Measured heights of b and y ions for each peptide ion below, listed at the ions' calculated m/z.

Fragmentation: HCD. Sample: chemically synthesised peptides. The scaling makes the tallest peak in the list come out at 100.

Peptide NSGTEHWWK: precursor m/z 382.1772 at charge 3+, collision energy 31
- 147.113,100 (y1)
- 202.082,14 (b2)
- 259.104,5 (b3)
- 260.139,4 (y3²⁺)
- 328.669,31 (y4²⁺)
- 333.192,47 (y2)
- 360.151,3 (b4)
- 393.190,27 (y5²⁺)
- 443.714,57 (y6²⁺)
- 472.225,72 (y7²⁺)
- 515.741,48 (y8²⁺)
- 519.271,69 (y3)
- 626.253,6 (b6)
- 656.330,22 (y4)
- 785.373,19 (y5)
- 886.421,2 (y6)

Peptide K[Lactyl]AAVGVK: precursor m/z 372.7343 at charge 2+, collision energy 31
- 147.113,70 (y1)
- 246.181,10 (y2)
- 250.147,1 (b5²⁺)
- 272.160,39 (b2)
- 272.676,1 (y6²⁺)
- 303.203,39 (y3)
- 343.198,42 (b3)
- 402.271,24 (y4)
- 442.266,7 (b4)
- 473.308,100 (y5)
- 499.287,24 (b5)
- 544.345,96 (y6)
- 598.356,5 (b6)

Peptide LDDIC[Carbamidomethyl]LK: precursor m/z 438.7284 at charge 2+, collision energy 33
- 147.113,100 (y1)
- 229.118,25 (b2)
- 260.197,28 (y2)
- 344.145,24 (b3)
- 420.228,61 (y3)
- 533.312,26 (y4)
- 648.339,50 (y5)
- 763.365,81 (y6)

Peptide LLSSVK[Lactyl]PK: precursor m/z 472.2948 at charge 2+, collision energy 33
- 147.113,18 (y1)
- 227.175,24 (b2)
- 244.166,58 (y2)
- 359.211,2 (y6²⁺)
- 401.239,6 (b4)
- 444.282,24 (y3)
- 543.350,7 (y4)
- 630.382,16 (y5)
- 717.414,100 (y6)
- 830.498,16 (y7)

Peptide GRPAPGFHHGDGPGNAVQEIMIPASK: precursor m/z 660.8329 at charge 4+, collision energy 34
- 147.113,5 (y1)
- 214.130,7 (b2)
- 234.145,13 (y2)
- 305.182,3 (y3)
- 382.220,4 (b4)
- 402.235,100 (y4)
- 447.546,4 (b14³⁺)
- 479.244,4 (b9²⁺)
- 485.561,33 (b15³⁺)
- 507.754,2 (b10²⁺)
- 509.240,24 (b16³⁺)
- 515.319,14 (y5)
- 565.268,10 (b11²⁺)
- 584.949,3 (b18³⁺)
- 593.779,21 (b12²⁺)
- 627.963,2 (b19³⁺)
- 642.305,2 (b13²⁺)
- 646.359,22 (y6)
- 670.816,23 (b14²⁺)
- 683.362,4 (b7)
- 727.837,69 (b15²⁺)
- 759.443,17 (y7)
- 763.356,74 (b16²⁺)
- 812.890,22 (b17²⁺)
- 820.421,12 (b8)
- 876.919,7 (b18²⁺)
- 888.486,21 (y8)
- 941.441,14 (b19²⁺)
- 957.480,5 (b9)
- 997.983,2 (b20²⁺)
- 1014.502,2 (b10)
- 1016.544,15 (y9)
- 1115.613,1 (y10)
- 1129.529,10 (b11)

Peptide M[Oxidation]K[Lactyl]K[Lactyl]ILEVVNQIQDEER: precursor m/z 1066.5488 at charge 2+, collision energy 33
- 175.119,43 (y1)
- 304.162,12 (y2)
- 348.159,55 (b2)
- 433.204,29 (y3)
- 548.231,12 (y4)
- 548.275,100 (b3)
- 661.359,34 (b4)
- 676.290,14 (y5)
- 789.374,18 (y6)
- 917.432,14 (y7)
- 1002.554,15 (b7)
- 1031.475,43 (y8)
- 1130.544,68 (y9)
- 1229.612,35 (y10)
- 1358.655,58 (y11)
- 1471.739,98 (y12)
- 1584.823,43 (y13)
- 1784.939,16 (y14)

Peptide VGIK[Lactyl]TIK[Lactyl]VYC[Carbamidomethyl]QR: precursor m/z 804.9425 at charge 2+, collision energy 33
- 157.097,52 (b2)
- 175.119,100 (y1)
- 270.181,59 (b3)
- 303.178,49 (y2)
- 470.297,76 (b4)
- 571.345,35 (b5)
- 684.429,13 (b6)
- 1509.809,15 (y11)

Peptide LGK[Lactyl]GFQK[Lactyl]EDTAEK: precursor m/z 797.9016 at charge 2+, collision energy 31
- 147.113,48 (y1)
- 171.113,10 (b2)
- 276.155,20 (y2)
- 347.193,27 (y3)
- 352.192,7 (b6²⁺)
- 371.229,94 (b3)
- 428.250,30 (b4)
- 448.240,51 (y4)
- 510.746,9 (y8²⁺)
- 563.267,38 (y5)
- 574.285,3 (b9²⁺)
- 575.319,8 (b5)
- 584.280,12 (y9²⁺)
- 612.791,3 (y10²⁺)
- 624.809,1 (b10²⁺)
- 660.328,3 (b11²⁺)
- 692.310,34 (y6)
- 703.377,13 (b6)
- 712.849,19 (y11²⁺)
- 741.360,8 (y12²⁺)
- 892.426,37 (y7)
- 903.493,1 (b7)
- 1020.484,45 (y8)
- 1147.563,6 (b9)
- 1167.553,28 (y9)
- 1224.574,100 (y10)
- 1424.690,1 (y11)
- 1448.690,2 (b12)
- 1481.712,9 (y12)

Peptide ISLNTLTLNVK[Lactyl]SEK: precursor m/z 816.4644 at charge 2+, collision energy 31
- 147.113,29 (y1)
- 201.123,70 (b2)
- 276.155,5 (y2)
- 314.207,19 (b3)
- 363.187,35 (y3)
- 428.250,18 (b4)
- 445.253,2 (y7²⁺)
- 529.298,20 (b5)
- 552.319,1 (y9²⁺)
- 563.304,30 (y4)
- 635.374,1 (b11²⁺)
- 642.382,2 (b6)
- 659.864,4 (y11²⁺)
- 662.372,16 (y5)
- 743.412,1 (b13²⁺)
- 743.430,1 (b7)
- 776.415,39 (y6)
- 856.514,1 (b8)
- 889.499,28 (y7)
- 990.547,100 (y8)
- 1103.631,42 (y9)
- 1204.678,29 (y10)
- 1269.741,2 (b11)
- 1518.837,4 (y13)

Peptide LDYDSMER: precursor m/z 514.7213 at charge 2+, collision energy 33
- 175.119,23 (y1)
- 229.118,31 (b2)
- 304.162,5 (y2)
- 400.666,1 (y6²⁺)
- 435.202,7 (y3)
- 507.209,1 (b4)
- 522.234,74 (y4)
- 637.261,53 (y5)
- 800.324,100 (y6)
- 915.351,89 (y7)

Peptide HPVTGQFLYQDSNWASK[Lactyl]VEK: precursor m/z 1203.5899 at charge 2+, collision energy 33
- 147.113,22 (y1)
- 235.119,100 (b2)
- 276.155,27 (y2)
- 334.187,18 (b3)
- 375.224,26 (y3)
- 435.235,7 (b4)
- 575.340,24 (y4)
- 620.315,12 (b6)
- 662.372,49 (y5)
- 733.409,24 (y6)
- 744.349,5 (b13²⁺)
- 767.383,13 (b7)
- 837.389,7 (b14²⁺)
- 880.468,27 (b8)
- 916.424,5 (b16²⁺)
- 919.488,16 (y7)
- 1043.531,16 (b9)
- 1120.563,20 (y9)
- 1171.589,9 (b10)
- 1235.590,15 (y10)
- 1286.616,6 (b11)
- 1363.649,8 (y11)
- 1487.691,10 (b13)
- 1526.712,17 (y12)
- 1639.796,7 (y13)
- 1744.808,8 (b15)
- 1831.840,11 (b16)